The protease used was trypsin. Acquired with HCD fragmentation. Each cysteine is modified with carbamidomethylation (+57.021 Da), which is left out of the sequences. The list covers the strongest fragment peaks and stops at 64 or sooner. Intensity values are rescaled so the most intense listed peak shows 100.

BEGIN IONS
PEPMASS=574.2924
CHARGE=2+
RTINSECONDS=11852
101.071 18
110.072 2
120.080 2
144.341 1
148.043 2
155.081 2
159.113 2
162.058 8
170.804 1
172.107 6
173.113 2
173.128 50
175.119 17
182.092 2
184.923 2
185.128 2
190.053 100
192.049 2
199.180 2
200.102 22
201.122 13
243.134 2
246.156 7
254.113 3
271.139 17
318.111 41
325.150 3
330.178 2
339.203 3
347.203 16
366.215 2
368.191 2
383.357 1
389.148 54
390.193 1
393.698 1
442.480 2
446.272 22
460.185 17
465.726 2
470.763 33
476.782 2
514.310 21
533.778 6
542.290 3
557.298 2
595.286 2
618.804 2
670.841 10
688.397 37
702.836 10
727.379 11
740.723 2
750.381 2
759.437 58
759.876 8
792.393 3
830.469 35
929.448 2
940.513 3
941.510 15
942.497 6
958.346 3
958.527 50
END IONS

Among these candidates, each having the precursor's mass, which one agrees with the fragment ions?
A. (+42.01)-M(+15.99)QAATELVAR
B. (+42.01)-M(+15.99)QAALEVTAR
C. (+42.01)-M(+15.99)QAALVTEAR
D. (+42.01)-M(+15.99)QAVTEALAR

Option B. A count of matched b and y ions gives 10 for A, 12 for B, 10 for C and 8 for D.

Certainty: near certain
Peak identities: 101.07 = Imm-Q, 162.06 = a1, 172.11 = int(QA-CO), 173.13 = int(VT-CO), 175.12 = y1, 185.13 = int(AL), 190.05 = b1, 200.10 = int(QA), 201.12 = int(VT), 243.13 = int(LE), 246.16 = y2, 254.11 = b2-CH4SO, 271.14 = int(QAA), 318.11 = b2, 325.15 = b3-CH4SO, 330.18 = y3-NH3, 347.20 = y3, 389.15 = b3, 446.27 = y4, 460.19 = b4, 470.76 = y9-H2O++, 542.29 = parent-CH4SO++, 557.30 = y5-H2O, 688.40 = y6, 759.44 = y7, 830.47 = y8, 940.51 = y9-H2O, 941.51 = y9-NH3, 958.53 = y9